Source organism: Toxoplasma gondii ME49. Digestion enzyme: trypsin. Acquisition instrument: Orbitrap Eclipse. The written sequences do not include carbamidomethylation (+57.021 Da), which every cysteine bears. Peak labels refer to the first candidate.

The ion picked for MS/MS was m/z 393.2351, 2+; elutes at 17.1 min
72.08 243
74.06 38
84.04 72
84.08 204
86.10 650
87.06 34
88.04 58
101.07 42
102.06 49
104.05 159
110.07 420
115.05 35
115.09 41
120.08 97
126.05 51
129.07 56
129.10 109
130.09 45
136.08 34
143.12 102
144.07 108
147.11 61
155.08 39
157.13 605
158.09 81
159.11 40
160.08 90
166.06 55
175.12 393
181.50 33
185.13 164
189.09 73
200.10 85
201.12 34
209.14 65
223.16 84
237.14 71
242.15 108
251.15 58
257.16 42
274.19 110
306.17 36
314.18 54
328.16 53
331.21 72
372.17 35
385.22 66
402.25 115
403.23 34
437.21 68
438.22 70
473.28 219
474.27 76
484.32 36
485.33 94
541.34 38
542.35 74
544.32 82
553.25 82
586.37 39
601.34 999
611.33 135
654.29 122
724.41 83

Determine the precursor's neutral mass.
Evaluating 2 × (m/z − 1.00728) gives 784.456 Da.

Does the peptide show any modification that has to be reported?
No modification to report.

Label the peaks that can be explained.
175.12 (y(1) +R) | 274.19 (y(2) +V) | 331.21 (y(3) +G) | 402.25 (y(4) +A) | 473.28 (y(5) +A) | 544.32 (y(6) +A) | 601.34 (y(7) +G) | 185.13 (b(2) +AL) | 242.15 (b(3) +G) | 158.09 (y(1)-NH3) | 257.16 (y(2)-NH3) | 314.18 (y(3)-NH3) | 385.22 (y(4)-NH3) | 157.13 (a(2)) | 101.07 (int(GA-CO)) | 129.07 (int(GA)) | 200.10 (int(GAA)) | 72.08 (imm(V)) | 86.10 (imm(L/I))

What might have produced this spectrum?
ALGAAAGVR
ID confidence: firm, 99%
Probably mixed in: DTVHLHAEVR/3 at m/z 392.88, with 403.23 (y(3)) | 474.27 (y(4)) | 611.33 (y(5)) | 724.41 (y(6))